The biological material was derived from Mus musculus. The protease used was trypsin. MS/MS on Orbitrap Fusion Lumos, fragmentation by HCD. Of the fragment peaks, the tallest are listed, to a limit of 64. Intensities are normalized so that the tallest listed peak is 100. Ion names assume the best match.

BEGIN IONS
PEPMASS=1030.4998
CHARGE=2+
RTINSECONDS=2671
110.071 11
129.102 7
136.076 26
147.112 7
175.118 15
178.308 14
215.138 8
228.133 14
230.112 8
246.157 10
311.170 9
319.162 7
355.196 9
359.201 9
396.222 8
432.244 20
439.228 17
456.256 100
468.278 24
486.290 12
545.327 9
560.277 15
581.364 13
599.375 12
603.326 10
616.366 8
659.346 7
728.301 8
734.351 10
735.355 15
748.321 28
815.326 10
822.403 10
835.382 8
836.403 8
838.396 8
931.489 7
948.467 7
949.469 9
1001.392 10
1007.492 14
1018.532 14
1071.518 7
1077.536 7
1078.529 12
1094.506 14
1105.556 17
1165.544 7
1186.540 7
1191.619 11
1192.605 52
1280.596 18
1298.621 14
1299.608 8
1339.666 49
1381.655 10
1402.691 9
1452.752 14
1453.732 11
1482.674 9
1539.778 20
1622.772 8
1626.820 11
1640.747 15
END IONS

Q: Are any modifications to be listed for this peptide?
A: No reportable modification.

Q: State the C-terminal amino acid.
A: R = arginine.

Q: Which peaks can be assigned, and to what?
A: 175.118 is y1+; 359.201 is y3+; 439.228 is y4-NH3+; 456.256 is y4+; 603.326 is y5+; 931.489 is y8+; 1018.532 is y9+; 1105.556 is y10+; 1192.605 is y11+; 1339.666 is y12+; 1452.752 is y13+; 1539.778 is y14+; 1626.820 is y15+

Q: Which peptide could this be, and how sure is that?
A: SASSTSSLFSSSSQLFPPSR
Confidence: 99%